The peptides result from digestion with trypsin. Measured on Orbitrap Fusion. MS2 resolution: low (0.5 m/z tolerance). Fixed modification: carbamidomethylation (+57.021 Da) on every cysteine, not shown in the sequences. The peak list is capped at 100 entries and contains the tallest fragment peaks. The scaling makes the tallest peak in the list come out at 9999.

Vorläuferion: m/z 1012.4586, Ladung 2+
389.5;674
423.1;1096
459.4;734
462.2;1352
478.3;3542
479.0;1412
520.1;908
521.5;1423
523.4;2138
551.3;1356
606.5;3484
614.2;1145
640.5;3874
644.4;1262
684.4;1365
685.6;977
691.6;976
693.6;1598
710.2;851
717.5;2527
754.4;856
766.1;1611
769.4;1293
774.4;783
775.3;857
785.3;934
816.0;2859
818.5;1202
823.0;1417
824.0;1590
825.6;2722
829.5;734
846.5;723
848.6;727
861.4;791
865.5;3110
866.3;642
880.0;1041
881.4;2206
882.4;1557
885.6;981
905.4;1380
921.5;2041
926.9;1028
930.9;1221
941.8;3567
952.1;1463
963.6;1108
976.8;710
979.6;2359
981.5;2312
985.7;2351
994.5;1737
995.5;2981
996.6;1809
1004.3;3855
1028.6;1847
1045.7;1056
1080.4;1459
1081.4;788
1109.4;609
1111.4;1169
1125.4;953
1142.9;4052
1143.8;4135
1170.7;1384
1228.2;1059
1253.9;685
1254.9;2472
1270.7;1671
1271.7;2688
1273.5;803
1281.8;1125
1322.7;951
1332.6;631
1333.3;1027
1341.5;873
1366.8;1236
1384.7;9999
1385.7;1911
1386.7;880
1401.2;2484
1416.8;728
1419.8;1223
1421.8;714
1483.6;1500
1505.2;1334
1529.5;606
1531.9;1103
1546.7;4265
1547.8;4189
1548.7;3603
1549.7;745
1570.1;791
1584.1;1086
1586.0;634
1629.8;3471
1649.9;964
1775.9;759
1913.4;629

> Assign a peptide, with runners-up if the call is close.
- FTEVYNQNFM[Oxidation]QQTTEK - 99%

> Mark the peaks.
[(478.3, "y4"), (606.5, "y5 +Q"), (881.4, "y7 +M[Oxidation]Q"), (1028.6, "y8 +F"), (1142.9, "y9 +N"), (1270.7, "y10 +Q"), (1384.7, "y11 +N"), (1547.8, "y12 +Y"), (774.4, "y12(2+)"), (824.0, "y13(2+) +V"), (1775.9, "y14 +E"), (640.5, "b5"), (754.4, "b6 +N"), (1143.8, "b9 +QNF"), (1546.7, "b12 +M[Oxidation]QQ"), (717.5, "y6-NH3"), (1366.8, "y11-H2O"), (459.4, "b4-H2O"), (865.5, "b7-NH3"), (979.6, "b8-NH3"), (1629.8, "b13-H2O or y13-NH3"), (1385.7, "y11 isotope"), (1548.7, "y12 isotope")]

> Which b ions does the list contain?
b5, b6, b9 and b12.